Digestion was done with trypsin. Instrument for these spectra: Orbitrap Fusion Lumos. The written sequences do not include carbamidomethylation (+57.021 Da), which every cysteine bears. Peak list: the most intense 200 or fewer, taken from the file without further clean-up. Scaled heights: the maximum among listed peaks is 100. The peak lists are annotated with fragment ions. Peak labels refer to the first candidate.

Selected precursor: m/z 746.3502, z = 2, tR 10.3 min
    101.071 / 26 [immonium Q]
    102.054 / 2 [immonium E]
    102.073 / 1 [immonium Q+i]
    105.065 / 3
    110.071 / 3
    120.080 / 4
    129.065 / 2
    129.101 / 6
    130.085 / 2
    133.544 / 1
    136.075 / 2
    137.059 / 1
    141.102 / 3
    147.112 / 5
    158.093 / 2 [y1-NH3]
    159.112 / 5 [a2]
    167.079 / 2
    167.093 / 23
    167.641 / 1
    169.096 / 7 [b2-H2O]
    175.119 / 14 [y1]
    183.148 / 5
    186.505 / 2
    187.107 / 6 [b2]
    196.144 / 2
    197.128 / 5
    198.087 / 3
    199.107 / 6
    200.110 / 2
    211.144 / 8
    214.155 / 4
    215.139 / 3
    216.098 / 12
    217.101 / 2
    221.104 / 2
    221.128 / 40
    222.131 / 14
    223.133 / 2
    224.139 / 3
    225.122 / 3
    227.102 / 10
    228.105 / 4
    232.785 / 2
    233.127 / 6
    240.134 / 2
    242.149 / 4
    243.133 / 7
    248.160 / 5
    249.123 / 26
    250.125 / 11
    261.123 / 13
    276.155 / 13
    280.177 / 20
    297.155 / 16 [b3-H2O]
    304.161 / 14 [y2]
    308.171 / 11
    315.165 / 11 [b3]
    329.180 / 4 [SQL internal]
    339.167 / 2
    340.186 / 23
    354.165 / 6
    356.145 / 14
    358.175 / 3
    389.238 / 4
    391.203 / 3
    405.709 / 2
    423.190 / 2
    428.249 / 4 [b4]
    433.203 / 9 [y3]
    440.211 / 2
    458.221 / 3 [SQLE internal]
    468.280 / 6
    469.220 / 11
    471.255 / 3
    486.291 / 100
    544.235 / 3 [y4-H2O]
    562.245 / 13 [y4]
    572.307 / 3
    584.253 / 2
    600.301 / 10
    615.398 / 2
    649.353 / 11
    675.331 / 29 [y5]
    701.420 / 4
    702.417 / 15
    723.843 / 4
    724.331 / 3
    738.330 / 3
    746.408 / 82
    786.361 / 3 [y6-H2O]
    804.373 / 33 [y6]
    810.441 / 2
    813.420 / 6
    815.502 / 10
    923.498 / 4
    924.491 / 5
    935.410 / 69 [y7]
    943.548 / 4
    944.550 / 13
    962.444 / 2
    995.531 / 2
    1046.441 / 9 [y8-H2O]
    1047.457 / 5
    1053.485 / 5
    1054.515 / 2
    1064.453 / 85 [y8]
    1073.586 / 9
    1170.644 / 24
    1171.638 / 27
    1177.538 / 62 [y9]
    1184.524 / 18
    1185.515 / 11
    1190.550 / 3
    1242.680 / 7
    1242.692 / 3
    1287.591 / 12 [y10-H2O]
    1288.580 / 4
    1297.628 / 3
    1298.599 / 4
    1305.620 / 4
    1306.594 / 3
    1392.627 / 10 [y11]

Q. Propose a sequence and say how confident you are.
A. VSQLEMELEEER
Conf.: confident, 99%

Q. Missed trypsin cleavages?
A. Zero missed sites.

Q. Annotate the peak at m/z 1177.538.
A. m/z 1177.538: y9, the last 9 residues (LEMELEEER), charge 1+.